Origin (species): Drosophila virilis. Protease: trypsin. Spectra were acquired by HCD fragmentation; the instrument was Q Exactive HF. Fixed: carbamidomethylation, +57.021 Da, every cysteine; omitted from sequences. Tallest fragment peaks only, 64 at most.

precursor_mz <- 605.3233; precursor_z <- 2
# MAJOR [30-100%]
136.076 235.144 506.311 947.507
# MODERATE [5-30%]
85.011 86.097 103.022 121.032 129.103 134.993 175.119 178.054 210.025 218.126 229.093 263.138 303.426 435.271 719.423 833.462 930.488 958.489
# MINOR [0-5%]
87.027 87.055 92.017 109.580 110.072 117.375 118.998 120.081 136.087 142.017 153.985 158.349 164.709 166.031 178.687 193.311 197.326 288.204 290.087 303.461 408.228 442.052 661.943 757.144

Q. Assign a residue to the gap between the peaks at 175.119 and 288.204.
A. Peak-to-peak difference 113.085; matches leucine or isoleucine (L/I), residue mass 113.084.

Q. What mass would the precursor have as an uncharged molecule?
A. 1208.632 Da, where the mass equals 2 times (m/z − 1.00728).

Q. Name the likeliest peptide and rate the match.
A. YVNNNVAFLR (0.99)

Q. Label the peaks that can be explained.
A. 175.119 -> y1 | 288.204 -> y2 | 435.271 -> y3 | 506.311 -> y4 | 719.423 -> y6 | 833.462 -> y7 | 947.507 -> y8 | 263.138 -> b2 | 930.488 -> y8-NH3 | 235.144 -> a2 | 229.093 -> NN internal | 86.097 -> immonium L/I | 87.055 -> immonium N | 120.081 -> immonium F | 136.076 -> immonium Y

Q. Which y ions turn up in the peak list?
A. y1, y2, y3, y4, y6, y7 and y8.

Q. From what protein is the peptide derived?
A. procollagen-proline 4-dioxygenase (Dvir\GJ24502, B4LYM5), residues 326 to 335.

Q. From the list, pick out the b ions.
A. b2.